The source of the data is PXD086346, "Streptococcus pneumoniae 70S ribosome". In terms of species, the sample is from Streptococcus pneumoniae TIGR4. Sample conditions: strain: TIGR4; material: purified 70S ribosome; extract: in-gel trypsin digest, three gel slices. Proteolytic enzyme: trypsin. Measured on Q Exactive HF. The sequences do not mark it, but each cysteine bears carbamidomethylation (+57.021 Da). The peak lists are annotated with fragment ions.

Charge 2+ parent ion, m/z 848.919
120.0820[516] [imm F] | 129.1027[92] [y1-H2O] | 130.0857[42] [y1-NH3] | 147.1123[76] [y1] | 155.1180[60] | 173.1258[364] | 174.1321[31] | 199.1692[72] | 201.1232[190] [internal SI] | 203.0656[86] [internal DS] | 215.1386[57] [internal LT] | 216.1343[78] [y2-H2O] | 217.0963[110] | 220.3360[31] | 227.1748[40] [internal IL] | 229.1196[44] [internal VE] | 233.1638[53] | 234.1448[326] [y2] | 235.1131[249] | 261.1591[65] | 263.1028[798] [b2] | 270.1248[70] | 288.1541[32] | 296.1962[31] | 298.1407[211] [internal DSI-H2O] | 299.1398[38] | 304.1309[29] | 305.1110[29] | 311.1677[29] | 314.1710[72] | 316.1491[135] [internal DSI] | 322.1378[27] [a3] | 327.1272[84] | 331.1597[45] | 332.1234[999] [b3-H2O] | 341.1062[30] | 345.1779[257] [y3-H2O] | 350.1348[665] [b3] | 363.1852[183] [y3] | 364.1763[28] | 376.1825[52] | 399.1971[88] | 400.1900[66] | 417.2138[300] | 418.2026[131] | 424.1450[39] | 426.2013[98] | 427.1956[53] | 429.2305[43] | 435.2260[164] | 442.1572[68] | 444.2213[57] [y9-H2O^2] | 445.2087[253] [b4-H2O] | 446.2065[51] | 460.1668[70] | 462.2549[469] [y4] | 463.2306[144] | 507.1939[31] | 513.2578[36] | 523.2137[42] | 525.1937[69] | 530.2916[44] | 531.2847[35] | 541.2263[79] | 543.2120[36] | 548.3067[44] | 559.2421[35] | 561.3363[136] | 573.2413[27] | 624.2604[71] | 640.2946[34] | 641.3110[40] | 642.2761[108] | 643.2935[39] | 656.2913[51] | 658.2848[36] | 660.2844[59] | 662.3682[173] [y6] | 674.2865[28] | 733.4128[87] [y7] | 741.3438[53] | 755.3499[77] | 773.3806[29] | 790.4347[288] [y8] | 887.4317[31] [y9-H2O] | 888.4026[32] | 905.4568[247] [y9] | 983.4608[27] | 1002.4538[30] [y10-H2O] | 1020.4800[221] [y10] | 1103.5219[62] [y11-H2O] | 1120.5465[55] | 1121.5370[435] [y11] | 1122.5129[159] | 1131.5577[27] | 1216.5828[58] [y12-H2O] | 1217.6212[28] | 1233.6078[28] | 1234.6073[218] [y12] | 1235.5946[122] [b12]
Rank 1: FDSILTDN[+0.9840]GATVVESK
Probability correct: 0.99
Modified residues: deamidation on N8
Chemical formula: C73H117N17O29
Backbone bonds with an ion: 13 of 15
Protein match: Small ribosomal subunit protein bS6 (rpsF, P66602)
Taxon: Streptococcus pneumoniae